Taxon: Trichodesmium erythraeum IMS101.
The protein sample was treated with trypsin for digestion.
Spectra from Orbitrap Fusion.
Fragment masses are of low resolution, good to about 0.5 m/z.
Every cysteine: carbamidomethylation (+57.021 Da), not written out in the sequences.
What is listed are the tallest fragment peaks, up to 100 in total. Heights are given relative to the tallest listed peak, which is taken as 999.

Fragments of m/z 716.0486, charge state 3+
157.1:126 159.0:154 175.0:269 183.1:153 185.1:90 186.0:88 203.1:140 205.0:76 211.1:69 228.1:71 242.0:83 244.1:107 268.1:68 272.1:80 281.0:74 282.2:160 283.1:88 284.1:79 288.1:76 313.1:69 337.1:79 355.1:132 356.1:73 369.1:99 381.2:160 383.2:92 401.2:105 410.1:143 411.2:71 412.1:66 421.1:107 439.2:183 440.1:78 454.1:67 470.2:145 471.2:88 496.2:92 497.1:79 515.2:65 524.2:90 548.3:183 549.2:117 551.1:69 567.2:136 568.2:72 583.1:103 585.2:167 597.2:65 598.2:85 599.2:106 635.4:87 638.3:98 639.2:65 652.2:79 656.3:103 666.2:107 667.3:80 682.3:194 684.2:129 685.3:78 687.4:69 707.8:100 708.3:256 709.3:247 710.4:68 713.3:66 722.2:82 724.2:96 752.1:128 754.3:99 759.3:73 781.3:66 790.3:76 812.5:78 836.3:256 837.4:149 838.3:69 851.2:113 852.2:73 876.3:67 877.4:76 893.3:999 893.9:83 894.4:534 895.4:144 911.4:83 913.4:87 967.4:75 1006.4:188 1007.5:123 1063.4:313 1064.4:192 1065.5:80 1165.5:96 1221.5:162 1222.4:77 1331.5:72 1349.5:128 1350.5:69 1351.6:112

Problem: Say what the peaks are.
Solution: 175.0: y1, 288.1: y2, 401.2: y3, 548.3: y4, 708.3: y5, 836.3: y6, 893.3: y7, 1006.4: y8, 1063.4: y9, 1221.5: y11, 1349.5: y13, 781.3: y15 2+, 203.1: b2, 585.2: b6, 684.2: b7, 383.2: y3-H2O, 876.3: y7-NH3, 185.1: b2-H2O, 567.2: b6-H2O, 454.1: b10-H2O 2+, 656.3: a7 or b15 2+, 666.2: b7-H2O or y13-H2O 2+, 837.4: y6 isotope, 1007.5: y8 isotope, 1064.4: y9 isotope, 1222.4: y11 isotope, 1350.5: y13 isotope

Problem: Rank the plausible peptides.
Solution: SDTPIAVIGAGTGLGQCFLIR
Reliability: 99%
Runners-up: none close